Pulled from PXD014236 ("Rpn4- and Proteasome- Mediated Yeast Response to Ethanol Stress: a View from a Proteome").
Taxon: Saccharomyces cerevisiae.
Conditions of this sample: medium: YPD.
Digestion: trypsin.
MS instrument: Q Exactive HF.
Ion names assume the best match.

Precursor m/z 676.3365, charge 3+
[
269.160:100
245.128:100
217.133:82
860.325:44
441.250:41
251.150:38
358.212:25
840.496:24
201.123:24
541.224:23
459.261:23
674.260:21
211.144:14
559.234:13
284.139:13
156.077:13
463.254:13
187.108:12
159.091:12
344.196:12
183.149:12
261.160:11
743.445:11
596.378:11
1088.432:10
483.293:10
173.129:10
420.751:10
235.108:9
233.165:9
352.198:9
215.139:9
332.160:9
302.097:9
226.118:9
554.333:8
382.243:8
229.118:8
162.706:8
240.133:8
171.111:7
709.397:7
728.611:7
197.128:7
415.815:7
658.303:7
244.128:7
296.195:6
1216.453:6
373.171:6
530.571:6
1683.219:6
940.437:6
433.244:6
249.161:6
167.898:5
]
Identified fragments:
251.150	y2-H2O
269.160	y2
302.097	b3
344.196	int(VPF)
352.198	int(TIH)
358.212	int(PFI)
373.171	int(DKE)
382.243	y3
420.751	y7++
459.261	int(PFIT)
483.293	y4
541.224	b5-H2O
559.234	b5
596.378	y5
709.397	int(PFITIH)
743.445	y6
840.496	y7
860.325	b8
1088.432	b10
Potential peptides: {"ADDKEGEDVEVPFITIHL": "99%"}
Calculated mass: 2025.9895 Da | Explained intensity: 42% | Bond coverage: 10 of 17 | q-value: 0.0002 | From protein: Ubiquitin-activating enzyme E1 1 (UBA1, P22515) | Observed mass: 2025.988 Da | Peptide ends: one end was not made by the enzyme